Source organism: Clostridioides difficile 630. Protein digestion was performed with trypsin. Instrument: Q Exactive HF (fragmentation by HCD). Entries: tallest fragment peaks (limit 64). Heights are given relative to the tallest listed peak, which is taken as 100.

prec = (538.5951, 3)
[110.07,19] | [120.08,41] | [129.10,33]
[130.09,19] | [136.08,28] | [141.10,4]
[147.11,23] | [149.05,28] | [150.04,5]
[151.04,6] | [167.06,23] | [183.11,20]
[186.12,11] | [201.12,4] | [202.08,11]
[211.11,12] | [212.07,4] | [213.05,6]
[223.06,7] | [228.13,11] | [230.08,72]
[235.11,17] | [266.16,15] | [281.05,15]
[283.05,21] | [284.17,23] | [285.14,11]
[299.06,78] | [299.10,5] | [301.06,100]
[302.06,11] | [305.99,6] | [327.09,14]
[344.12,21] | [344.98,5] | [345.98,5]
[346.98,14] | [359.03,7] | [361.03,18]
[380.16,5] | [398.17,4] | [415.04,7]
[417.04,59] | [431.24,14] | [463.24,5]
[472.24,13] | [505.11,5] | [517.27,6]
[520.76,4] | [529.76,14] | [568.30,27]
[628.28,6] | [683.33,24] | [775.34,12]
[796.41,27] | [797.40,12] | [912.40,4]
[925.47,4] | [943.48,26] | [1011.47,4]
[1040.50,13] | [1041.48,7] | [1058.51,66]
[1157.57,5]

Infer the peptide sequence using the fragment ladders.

The neutral mass of the precursor (m/z 538.5951, 3+) is 1612.763 Da.

For the y series, read from the C-terminus and start from water plus a proton (19.018):
y1 147.11: +128.09 = K
y2 284.17: +137.06 = H
y3 431.24: +147.07 = F
y4 568.30: +137.06 = H
y5 683.33: +115.03 = D
y6 796.41: +113.08 = L/I
y7 943.48: +147.07 = F
y8 1058.51: +115.03 = D
y9 1157.57: +99.06 = V
Whole peptide (MH+) minus the last y ion: 456.20 = residues left unassigned

What the steps support is [456.20 Da]VDFLDHFHK; they leave the rest open. Any L could be I.

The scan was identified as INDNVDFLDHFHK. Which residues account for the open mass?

456.20 Da is INDN, whose residues add up to 456.197.
Whole peptide: calculated 1612.763 Da, measured 1612.763.

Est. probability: 0.99
Matched peaks:
ion	m/z
immonium H	110.07
immonium F	120.08
y1-H2O	129.10
y1-NH3	130.09
y1	147.11
b2-NH3	211.11
b2	228.13
y2-H2O	266.16
y2	284.17
internal NDN	344.12
y3	431.24
y7-H2O++	463.24
y7++	472.24
y8-H2O++	520.76
y8++	529.76
y4	568.30
y5	683.33
y6	796.41
y7-H2O	925.47
y7	943.48
y8-H2O	1040.50
y8-NH3	1041.48
y8	1058.51
y9	1157.57